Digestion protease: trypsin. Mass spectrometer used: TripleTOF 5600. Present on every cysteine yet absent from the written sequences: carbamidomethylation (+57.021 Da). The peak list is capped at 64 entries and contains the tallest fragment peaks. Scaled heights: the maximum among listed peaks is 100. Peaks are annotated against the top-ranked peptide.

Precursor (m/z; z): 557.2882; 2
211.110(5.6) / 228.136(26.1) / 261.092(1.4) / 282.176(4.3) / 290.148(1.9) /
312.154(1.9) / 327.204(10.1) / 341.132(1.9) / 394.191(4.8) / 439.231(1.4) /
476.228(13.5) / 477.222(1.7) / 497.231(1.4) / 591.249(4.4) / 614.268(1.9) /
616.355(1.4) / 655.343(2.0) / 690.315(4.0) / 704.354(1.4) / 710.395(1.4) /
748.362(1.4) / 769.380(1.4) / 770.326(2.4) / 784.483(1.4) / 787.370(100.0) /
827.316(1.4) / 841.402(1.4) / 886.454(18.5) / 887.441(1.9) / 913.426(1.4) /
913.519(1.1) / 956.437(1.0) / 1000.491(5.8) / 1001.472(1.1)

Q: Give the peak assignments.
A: {"y2 +DR": 290.148, "y3 +W": 476.228, "y4 +D": 591.249, "y5 +V": 690.315, "y6 +P": 787.370, "y6++": 394.191, "y7 +V": 886.454, "y8 +N": 1000.491, "b2 +IN": 228.136, "b3 +V": 327.204, "b2-NH3": 211.110}

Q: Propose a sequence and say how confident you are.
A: INVPVDWDR
How sure: 99%

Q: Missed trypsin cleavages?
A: The peptide contains none.